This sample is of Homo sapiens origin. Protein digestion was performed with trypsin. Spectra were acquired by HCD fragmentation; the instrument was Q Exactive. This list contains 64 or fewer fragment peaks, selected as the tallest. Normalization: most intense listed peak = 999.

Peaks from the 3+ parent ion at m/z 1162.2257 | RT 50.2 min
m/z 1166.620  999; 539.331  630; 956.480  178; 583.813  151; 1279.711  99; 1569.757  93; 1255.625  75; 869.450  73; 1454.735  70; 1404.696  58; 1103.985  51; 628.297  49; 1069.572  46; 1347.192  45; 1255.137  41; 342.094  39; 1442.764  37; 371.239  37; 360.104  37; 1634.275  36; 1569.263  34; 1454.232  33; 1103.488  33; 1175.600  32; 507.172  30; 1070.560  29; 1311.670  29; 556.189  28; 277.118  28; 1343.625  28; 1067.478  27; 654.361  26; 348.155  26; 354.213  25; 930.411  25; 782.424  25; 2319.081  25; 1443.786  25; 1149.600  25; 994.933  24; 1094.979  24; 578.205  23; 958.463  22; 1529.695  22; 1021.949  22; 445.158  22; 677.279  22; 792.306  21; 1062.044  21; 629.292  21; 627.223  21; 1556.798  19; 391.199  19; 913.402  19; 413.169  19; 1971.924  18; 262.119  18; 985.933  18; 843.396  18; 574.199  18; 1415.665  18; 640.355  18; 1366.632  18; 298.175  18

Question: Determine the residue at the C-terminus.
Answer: R, that is, arginine.

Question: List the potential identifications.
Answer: AFEN(+0.98)DVDALC(+57.02)NLRDFFNYLPLSSQDPAPVR
Match probability: 0.95

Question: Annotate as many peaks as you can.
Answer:
262.119: int(FN)
277.118: int(FE)
298.175: int(PLS)
342.094: int(EN(+0.98)D-H2O)
348.155: b3
354.213: y3-NH3
360.104: int(EN(+0.98)D)
371.239: y3
391.199: int(NYL)
445.158: int(N(+0.98)DVD)
507.172: int(FEN(+0.98)D)
539.331: y5
578.205: b5
583.813: y11++
628.297: int(PLSSQD)
640.355: y12++
654.361: y6
677.279: b6
782.424: y7
792.306: b7
869.450: y8
956.480: y9
1021.949: b17++
1069.572: y10
1094.979: b18-NH3++
1103.488: b18++
1103.985: b18++ isotope
1149.600: y11-NH3
1166.620: y11
1255.137: y21++
1279.711: y12
1311.670: y22++
1343.625: b23-NH3++
1347.192: y23++
1404.696: y24++
1442.764: y13
1454.232: y25++
1454.735: y25++ isotope
1556.798: y14
1569.263: y27++
1569.757: y27++ isotope
2319.081: b19

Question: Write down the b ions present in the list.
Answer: b3, b5, b6, b7, b17, b18 and b19.

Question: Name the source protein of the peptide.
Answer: Propionyl-CoA carboxylase beta chain, mitochondrial (PCCB, P05166), residues 260 to 289.

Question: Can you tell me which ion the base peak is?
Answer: m/z 1166.620: y11, the last 11 residues (PLSSQDPAPVR), charge 1+.

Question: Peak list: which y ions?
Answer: y3, y5, y6, y7, y8, y9, y10, y11, y12, y13, y14, y21, y22, y23, y24, y25 and y27.